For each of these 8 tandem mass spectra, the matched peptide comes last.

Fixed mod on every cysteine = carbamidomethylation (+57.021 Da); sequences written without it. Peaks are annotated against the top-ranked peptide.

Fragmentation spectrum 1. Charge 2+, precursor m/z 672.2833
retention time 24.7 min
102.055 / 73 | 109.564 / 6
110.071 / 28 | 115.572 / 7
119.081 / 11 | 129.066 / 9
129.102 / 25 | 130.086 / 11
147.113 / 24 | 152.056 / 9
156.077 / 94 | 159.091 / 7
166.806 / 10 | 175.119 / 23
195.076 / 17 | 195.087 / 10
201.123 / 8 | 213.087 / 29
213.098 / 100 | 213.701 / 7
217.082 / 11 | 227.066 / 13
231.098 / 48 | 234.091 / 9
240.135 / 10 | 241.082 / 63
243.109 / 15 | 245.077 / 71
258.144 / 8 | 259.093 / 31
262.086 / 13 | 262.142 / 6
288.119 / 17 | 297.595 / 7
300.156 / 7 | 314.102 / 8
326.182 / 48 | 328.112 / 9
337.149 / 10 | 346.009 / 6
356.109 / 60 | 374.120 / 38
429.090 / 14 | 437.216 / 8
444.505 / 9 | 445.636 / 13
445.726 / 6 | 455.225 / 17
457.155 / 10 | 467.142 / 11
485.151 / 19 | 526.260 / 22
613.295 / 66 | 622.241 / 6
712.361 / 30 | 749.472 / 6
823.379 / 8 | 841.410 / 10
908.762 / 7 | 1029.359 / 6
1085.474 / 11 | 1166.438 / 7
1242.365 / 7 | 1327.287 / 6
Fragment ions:
mz,ion
156.077,y1 +H
213.098,y2 +G
326.182,y3 +L
455.225,y4 +E
526.260,y5 +A
613.295,y6 +S
712.361,y7 +V
841.410,y8 +E
1085.474,y10 +DE
259.093,b2 +EE
374.120,b3 +D
195.087,y2-H2O
437.216,y4-H2O
241.082,b2-H2O
356.109,b3-H2O
485.151,b4-H2O
102.055,a1
231.098,a2
217.082,int(ED-CO)
227.066,int(ED-H2O)
240.135,int(VSA-H2O)
245.077,int(ED)
258.144,int(VSA)
288.119,int(SAE)
300.156,int(ELG)
110.071,imm H
Peptide call: EEDEEVSAELGH
Confidence: firm, 99%
Calculated mass: 1342.5525 Da; Mass error: -0.3 ppm; Taxon: Homo sapiens

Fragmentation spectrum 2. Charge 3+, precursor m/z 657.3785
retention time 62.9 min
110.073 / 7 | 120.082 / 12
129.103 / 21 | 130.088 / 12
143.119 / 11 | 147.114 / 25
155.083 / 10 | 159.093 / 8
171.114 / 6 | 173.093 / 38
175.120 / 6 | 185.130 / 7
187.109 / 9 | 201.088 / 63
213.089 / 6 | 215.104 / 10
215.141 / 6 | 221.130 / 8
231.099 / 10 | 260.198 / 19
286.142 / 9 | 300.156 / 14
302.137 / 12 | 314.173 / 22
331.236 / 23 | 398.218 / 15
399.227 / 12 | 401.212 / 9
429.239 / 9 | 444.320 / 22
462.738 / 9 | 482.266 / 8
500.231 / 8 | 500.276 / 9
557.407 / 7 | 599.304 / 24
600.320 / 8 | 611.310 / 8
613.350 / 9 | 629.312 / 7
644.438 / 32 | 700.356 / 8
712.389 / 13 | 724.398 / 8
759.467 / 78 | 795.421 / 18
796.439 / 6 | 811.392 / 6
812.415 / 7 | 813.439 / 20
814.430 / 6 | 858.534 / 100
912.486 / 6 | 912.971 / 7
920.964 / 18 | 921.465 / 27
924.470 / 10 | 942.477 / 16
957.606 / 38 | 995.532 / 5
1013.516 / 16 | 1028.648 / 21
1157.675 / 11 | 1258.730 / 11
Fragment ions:
mz,ion
147.114,y1 +K
260.198,y2 +I
331.236,y3 +A
444.320,y4 +L
557.407,y5 +I
644.438,y6 +S
759.467,y7 +D
858.534,y8 +V
957.606,y9 +V
1028.648,y10 +A
1157.675,y11 +E
1258.730,y12 +T
201.088,b2 +AE
314.173,b3 +L
500.231,b5 +AD
599.304,b6 +V
712.389,b7 +L
813.439,b8 +T
942.477,b9 +E
1013.516,b10 +A
129.103,y1-H2O
130.088,y1-NH3
795.421,b8-H2O
924.470,b9-H2O
173.093,a2
143.119,int(AV-CO)
171.114,int(AV)
185.130,int(LA)
187.109,int(DV-CO)
213.089,int(TE-H2O)
215.104,int(DV)
215.141,int(LT)
231.099,int(TE)
286.142,int(ADV)
300.156,int(LAD)
302.137,int(TEA)
399.227,int(LADV)
429.239,int(DVLT)
Peptide call: AELADVLTEAVVDSILAIK
Confidence: firm, 99%
Calculated mass: 1969.0983 Da; Mass error: +7.8 ppm; Taxon: Homo sapiens

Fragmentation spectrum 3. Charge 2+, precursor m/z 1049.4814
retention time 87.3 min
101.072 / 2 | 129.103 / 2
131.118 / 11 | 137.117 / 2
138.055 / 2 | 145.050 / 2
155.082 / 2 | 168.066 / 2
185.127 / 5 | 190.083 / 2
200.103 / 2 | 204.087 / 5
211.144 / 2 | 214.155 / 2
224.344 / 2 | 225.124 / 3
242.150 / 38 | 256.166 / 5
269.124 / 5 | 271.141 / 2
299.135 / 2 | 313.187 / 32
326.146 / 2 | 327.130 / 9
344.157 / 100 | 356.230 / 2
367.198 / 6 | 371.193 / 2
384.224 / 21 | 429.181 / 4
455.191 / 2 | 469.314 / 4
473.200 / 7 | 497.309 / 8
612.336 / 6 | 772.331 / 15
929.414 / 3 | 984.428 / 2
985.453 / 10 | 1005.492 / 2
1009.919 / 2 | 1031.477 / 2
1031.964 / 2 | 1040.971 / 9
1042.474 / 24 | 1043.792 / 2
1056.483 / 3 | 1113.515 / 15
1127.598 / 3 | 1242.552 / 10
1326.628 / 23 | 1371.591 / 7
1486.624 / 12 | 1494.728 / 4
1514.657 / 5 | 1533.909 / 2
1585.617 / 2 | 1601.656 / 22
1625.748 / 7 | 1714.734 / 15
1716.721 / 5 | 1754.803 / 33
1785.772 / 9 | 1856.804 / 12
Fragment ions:
mz,ion
190.083,y2 +NG
344.157,y4 +PG
473.200,y5 +E
772.331,y8 +PAM
1042.474,y11 +GGR
1242.552,y13 +EA
1371.591,y14 +E
1486.624,y15 +D
1601.656,y16 +D
1714.734,y17 +L
1785.772,y18 +A
1856.804,y19 +A
242.150,b2 +LQ
313.187,b3 +A
384.224,b4 +A
497.309,b5 +L
612.336,b6 +D
985.453,b9 +DEE
1056.483,b10 +A
1113.515,b11 +G
1326.628,b13 +GR
1494.728,b15 +PA
1625.748,b16 +M
1754.803,b17 +E
326.146,y4-H2O
327.130,y4-NH3
455.191,y5-H2O
984.428,y20-NH3++
225.124,b2-NH3
367.198,b4-NH3
214.155,a2
356.230,a4
469.314,a5
1040.971,precursor-NH3++
155.082,int(PG)
185.127,int(AL)
200.103,int(QA)
256.166,int(AAL)
269.124,int(PGN)
271.141,int(QAA)
371.193,int(AALD)
429.181,int(PAME)
101.072,imm Q
Peptide call: LQAALDDEEAGGRPAMEPGNG
Confidence: firm, 99%
Calculated mass: 2096.9433 Da; Mass error: +2.4 ppm; Taxon: Homo sapiens

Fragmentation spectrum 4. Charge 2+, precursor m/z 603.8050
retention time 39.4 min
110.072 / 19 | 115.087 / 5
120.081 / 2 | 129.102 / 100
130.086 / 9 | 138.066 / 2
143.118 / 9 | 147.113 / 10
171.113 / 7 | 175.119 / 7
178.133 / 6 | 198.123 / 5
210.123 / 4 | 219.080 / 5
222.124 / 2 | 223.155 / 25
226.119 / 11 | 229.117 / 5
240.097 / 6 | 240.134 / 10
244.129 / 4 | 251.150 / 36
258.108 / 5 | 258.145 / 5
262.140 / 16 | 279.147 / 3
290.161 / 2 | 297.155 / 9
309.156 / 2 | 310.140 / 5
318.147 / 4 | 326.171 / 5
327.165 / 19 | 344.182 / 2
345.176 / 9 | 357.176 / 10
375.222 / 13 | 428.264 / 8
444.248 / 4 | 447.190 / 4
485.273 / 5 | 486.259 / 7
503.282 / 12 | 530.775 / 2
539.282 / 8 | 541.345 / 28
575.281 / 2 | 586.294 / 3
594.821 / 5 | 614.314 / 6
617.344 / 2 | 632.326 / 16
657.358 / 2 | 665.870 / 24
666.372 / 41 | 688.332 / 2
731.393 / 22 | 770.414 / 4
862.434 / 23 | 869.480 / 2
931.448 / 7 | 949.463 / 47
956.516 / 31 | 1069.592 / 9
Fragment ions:
mz,ion
147.113,y1 +K
262.140,y2 +D
375.222,y3 +L
503.282,y4 +Q
632.326,y5 +E
731.393,y6 +V
862.434,y7 +M
949.463,y8 +S
539.282,y9++ +K
258.145,b2 +EK
345.176,b3 +S
575.281,b5 +MV
129.102,y1-H2O
130.086,y1-NH3
244.129,y2-H2O
485.273,y4-H2O
486.259,y4-NH3
614.314,y5-H2O
931.448,y8-H2O
530.775,y9-NH3++
240.134,b2-H2O
327.165,b3-H2O
318.147,int(SMV)
357.176,int(VEQ)
447.190,int(SMVE)
Peptide call: EKSMVEQLDK
Confidence: firm, 99%
Calculated mass: 1205.5962 Da; Mass error: -0.6 ppm; Taxon: Homo sapiens

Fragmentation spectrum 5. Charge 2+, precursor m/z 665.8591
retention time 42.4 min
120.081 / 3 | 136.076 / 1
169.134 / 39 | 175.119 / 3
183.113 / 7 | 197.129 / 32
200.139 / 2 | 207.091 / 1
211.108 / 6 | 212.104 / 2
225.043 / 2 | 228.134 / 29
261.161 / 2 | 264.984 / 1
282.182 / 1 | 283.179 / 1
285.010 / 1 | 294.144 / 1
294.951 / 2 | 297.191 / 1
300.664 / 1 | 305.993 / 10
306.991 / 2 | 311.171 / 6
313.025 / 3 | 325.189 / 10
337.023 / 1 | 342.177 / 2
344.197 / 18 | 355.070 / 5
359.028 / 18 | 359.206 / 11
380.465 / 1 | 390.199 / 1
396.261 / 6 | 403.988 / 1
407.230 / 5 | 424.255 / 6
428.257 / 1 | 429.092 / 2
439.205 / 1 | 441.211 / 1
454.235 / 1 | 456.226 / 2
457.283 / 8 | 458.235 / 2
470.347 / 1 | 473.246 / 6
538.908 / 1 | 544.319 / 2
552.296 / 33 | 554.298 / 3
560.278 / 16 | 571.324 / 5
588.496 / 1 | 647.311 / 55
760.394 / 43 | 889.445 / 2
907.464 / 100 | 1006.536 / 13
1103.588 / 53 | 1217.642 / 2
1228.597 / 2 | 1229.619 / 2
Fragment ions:
mz,ion
175.119,y1 +R
359.206,y3 +PS
473.246,y4 +N
560.278,y5 +S
647.311,y6 +S
760.394,y7 +L
907.464,y8 +F
454.235,y8++
1006.536,y9 +V
1103.588,y10 +P
552.296,y10++
1217.642,y11 +N
228.134,b2 +IN
325.189,b3 +P
424.255,b4 +V
571.324,b5 +F
342.177,y3-NH3
456.226,y4-NH3
889.445,y8-H2O
211.108,b2-NH3
407.230,b4-NH3
554.298,b5-NH3
200.139,a2
297.191,a3
396.261,a4
169.134,int(PV-CO)
197.129,int(PV)
212.104,int(NP)
261.161,int(FL)
311.171,int(NPV)
344.197,int(PVF)
457.283,int(PVFL)
120.081,imm F
Peptide call: INPVFLSSNPSR
Confidence: firm, 99%
Calculated mass: 1329.7041 Da; Mass error: -0.3 ppm; Taxon: Homo sapiens

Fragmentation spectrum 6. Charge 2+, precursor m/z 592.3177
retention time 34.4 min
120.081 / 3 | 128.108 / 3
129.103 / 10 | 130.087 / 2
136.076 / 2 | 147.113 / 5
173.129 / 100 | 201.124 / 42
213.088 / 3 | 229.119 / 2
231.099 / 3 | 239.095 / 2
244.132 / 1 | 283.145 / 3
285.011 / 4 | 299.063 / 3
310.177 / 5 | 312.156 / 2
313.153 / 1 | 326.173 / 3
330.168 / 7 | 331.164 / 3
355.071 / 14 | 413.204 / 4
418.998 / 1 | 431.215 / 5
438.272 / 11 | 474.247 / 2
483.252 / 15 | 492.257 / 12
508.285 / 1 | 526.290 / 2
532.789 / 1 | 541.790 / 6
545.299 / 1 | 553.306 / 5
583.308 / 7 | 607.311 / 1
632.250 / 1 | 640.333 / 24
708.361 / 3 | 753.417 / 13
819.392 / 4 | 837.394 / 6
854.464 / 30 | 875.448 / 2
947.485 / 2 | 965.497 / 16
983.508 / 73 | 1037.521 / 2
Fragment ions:
mz,ion
147.113,y1 +K
310.177,y2 +Y
438.272,y3 +K
553.306,y4 +D
640.333,y5 +S
753.417,y6 +L
854.464,y7 +T
983.508,y8 +E
492.257,y8++
541.790,y9++ +V
201.124,b2 +TV
330.168,b3 +E
431.215,b4 +T
1037.521,b9
129.103,y1-H2O
130.087,y1-NH3
965.497,y8-H2O
483.252,y8-H2O++
532.789,y9-H2O++
312.156,b3-H2O
413.204,b4-H2O
526.290,b5-H2O
173.129,a2
583.308,precursor-H2O++
213.088,int(ET-H2O)
229.119,int(VE)
231.099,int(ET)
244.132,int(DK)
313.153,int(SDK-H2O)
331.164,int(SDK)
136.076,imm Y
Peptide call: TVETLSDKYK
Confidence: firm, 99%
Calculated mass: 1182.6132 Da; Mass error: +6.4 ppm; Taxon: Homo sapiens

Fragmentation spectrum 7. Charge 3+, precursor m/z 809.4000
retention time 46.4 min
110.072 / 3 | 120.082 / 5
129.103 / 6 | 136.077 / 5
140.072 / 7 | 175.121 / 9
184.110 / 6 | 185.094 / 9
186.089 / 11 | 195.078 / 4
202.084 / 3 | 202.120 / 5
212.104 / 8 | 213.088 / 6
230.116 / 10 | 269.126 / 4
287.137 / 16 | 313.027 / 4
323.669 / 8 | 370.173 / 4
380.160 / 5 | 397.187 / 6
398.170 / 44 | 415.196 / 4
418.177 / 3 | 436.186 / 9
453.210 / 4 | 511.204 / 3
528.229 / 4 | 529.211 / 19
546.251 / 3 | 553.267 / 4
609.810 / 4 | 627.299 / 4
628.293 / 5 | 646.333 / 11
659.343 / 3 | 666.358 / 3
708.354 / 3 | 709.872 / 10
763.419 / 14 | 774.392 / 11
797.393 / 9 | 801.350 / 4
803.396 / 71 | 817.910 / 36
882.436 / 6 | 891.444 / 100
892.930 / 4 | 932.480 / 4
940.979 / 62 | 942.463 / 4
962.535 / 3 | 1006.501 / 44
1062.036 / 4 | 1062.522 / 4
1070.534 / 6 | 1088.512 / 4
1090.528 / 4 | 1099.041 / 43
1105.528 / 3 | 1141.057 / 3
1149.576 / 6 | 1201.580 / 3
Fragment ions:
mz,ion
175.121,y1 +R
646.333,y5
323.669,y5++
1105.528,y10
553.267,y10++
609.810,y11++ +I
659.343,y12++ +V
709.872,y13++ +T
774.392,y14++ +E
817.910,y15++ +S
891.444,y16++ +F
940.979,y17++ +V
1006.501,y18++ +M
1070.534,y19++ +Q
1099.041,y20++ +G
230.116,b2 +QT
287.137,b3 +G
415.196,b4 +Q
801.350,y7-NH3
1088.512,y10-NH3
1201.580,y11-NH3
882.436,y16-H2O++
1090.528,y20-NH3++
1141.057,y21-NH3++
212.104,b2-H2O
213.088,b2-NH3
269.126,b3-H2O
397.187,b4-H2O
398.170,b4-NH3
528.229,b5-H2O
529.211,b5-NH3
627.299,b6-H2O
202.120,a2
803.396,precursor-H2O+++
186.089,int(GQ)
418.177,int(TGQM)
120.082,imm F
Peptide call: QTGQMVFSETVITSVGDEEGRR
Confidence: firm, 99%
Calculated mass: 2425.1544 Da; Mass error: +9.8 ppm; Taxon: Homo sapiens

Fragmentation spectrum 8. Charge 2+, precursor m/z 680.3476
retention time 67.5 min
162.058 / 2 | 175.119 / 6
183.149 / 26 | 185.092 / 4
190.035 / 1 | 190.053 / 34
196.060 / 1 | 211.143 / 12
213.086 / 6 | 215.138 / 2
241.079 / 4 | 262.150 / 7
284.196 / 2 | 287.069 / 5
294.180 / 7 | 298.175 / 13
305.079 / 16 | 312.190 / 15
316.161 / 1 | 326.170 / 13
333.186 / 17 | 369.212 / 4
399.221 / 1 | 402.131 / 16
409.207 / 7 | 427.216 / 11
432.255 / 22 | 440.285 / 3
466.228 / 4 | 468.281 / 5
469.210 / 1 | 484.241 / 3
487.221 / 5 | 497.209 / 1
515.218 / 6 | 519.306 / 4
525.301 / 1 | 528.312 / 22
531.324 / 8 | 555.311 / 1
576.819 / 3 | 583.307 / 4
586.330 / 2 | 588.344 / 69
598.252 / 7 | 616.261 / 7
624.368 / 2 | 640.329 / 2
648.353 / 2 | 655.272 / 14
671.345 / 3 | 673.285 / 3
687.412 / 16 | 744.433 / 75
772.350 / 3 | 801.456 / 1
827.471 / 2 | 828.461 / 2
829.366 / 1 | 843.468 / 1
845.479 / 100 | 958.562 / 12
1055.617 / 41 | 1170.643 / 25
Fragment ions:
mz,ion
175.119,y1 +R
262.150,y2 +S
333.186,y3 +A
432.255,y4 +V
531.324,y5 +V
588.344,y6 +G
687.412,y7 +V
744.433,y8 +G
845.479,y9 +T
958.562,y10 +I
1055.617,y11 +P
528.312,y11++
1170.643,y12 +D
190.053,b1 +[Acetyl]-M[Oxidation]
305.079,b2 +D
402.131,b3 +P
515.218,b4 +I
616.261,b5 +T
673.285,b6 +G
772.350,b7 +V
829.366,b8 +G
316.161,y3-NH3
827.471,y9-H2O
828.461,y9-NH3
519.306,y11-H2O++
576.819,y12-H2O++
241.079,b2-CH4SO
287.069,b2-H2O
497.209,b4-H2O
598.252,b5-H2O
655.272,b6-H2O
162.058,a1
487.221,a4
648.353,precursor-CH4SO++
671.345,precursor-H2O++
183.149,int(PI-CO)
185.092,int(DP-CO)
211.143,int(PI)
213.086,int(DP)
215.138,int(IT)
294.180,int(PIT-H2O)
312.190,int(PIT)
326.170,int(DPI)
369.212,int(PITG)
427.216,int(DPIT)
468.281,int(PITGV)
525.301,int(PITGVG)
Peptide call: [Acetyl]-M[Oxidation]DPITGVGVVASR
Confidence: firm, 99%
Calculated mass: 1358.6864 Da; Mass error: -4.2 ppm; Taxon: Homo sapiens

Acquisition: Sample species: Homo sapiens. Fragmentation: HCD.